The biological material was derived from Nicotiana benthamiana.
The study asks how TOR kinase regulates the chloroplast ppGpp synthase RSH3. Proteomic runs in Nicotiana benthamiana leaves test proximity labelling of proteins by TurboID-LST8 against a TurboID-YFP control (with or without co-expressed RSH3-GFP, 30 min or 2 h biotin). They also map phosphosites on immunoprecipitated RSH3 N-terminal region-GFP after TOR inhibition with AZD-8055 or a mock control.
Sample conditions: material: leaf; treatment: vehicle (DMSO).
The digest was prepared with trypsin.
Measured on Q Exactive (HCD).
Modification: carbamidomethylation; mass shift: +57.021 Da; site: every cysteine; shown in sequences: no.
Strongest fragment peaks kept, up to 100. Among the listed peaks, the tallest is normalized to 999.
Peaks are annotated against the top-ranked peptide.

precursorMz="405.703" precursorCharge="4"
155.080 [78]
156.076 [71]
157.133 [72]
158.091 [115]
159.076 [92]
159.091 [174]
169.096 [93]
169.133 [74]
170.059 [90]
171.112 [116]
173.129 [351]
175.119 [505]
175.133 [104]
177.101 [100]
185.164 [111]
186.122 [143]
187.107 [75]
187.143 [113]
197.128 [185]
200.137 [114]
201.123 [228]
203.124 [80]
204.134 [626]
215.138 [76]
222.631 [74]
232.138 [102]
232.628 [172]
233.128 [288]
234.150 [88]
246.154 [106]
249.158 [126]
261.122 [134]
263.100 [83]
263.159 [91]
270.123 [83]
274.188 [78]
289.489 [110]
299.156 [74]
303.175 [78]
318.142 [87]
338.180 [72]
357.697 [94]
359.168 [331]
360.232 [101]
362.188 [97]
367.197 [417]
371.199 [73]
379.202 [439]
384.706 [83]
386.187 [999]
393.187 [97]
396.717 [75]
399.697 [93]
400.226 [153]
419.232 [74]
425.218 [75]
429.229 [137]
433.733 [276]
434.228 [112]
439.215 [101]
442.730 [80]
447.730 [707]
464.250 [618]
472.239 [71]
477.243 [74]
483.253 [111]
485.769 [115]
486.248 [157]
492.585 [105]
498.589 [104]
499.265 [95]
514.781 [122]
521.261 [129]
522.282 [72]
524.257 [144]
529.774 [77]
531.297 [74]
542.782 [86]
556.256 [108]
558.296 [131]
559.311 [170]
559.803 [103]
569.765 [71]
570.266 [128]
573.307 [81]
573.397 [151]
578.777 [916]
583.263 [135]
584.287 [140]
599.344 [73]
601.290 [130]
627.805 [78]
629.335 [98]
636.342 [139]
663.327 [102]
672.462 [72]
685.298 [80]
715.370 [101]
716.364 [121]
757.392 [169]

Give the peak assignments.
204.134 y2; 367.197 y3; 464.250 y4; 232.628 y4^2; 359.168 b3; 601.290 b5; 757.392 b6; 379.202 b6^2; 447.730 b7^2; 521.261 b8^2; 578.777 b9^2; 386.187 b9^3; 186.122 y2-H2O; 187.107 y2-NH3; 439.215 b7-NH3^2; 570.266 b9-NH3^2; 318.142 internal-PYG

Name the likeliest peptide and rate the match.
SRDIERHFDPYGK
ID confidence: 99%

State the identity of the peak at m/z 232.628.
The peak at m/z 232.628 comes from y4^2, that is, the last 4 residues (PYGK), charge 2+.

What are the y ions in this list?
y2, y3 and y4.

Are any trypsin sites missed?
Yes, 2; the enzyme did not cut after R2 and R6.